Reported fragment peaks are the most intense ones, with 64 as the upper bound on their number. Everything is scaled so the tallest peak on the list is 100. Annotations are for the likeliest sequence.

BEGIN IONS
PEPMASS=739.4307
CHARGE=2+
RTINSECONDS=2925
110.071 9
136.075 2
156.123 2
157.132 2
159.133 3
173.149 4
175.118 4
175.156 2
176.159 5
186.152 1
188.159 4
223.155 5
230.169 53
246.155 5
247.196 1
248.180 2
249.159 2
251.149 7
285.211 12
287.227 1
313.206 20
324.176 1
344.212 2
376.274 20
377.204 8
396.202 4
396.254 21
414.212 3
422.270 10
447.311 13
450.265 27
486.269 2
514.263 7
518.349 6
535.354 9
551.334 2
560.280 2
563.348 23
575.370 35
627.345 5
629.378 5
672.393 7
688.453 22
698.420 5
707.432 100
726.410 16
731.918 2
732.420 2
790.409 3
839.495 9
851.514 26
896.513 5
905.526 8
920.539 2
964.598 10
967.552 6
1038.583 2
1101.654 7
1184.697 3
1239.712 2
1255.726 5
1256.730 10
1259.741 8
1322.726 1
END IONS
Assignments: 376.27 is y1; 447.31 is y2; 518.35 is y3; 575.37 is y4; 688.45 is y5; 851.51 is y6; 964.60 is y7; 1101.65 is y8; 551.33 is y8²⁺; 377.20 is b1; 514.26 is b2; 627.35 is b3; 790.41 is b4; 450.27 is b2-CH4SO; 563.35 is b3-CH4SO; 726.41 is b4-CH4SO; 839.50 is b5-CH4SO; 896.51 is b6-CH4SO; 967.55 is b7-CH4SO; 1038.58 is b8-CH4SO; 486.27 is a2; 707.43 is precursor-CH4SO²⁺; 414.21 is internal-HLY; 110.07 is immonium H; 136.08 is immonium Y; 230.17 is intact tag
Candidate: [+229.1629]-M[+15.9949]HLYLGAAK[+229.1629], confident
Modifications: a TMT 6/10/11-plex tag on the N-terminus, oxidation on M1 and a TMT 6/10/11-plex tag on K9
Chemical formula: C62[13C]8H114N14[15N]2O16S
Bonds covered: 8 of 8
Neutral mass: 1476.847 Da
Stretches of unproven order: none

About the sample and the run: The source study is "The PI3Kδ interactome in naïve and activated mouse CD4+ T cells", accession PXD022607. organism=Mus musculus. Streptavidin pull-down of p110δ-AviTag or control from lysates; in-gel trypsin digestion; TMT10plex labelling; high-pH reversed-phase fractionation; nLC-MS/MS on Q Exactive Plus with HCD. Recorded for this sample: material: CD4+ T cell blasts; extract: streptavidin affinity purification; mixed: p110δ-AviTag vs control pull-down, unstimulated vs TCR-stimulated. Proteins were digested with trypsin. Instrument and fragmentation method: Q Exactive Plus, HCD.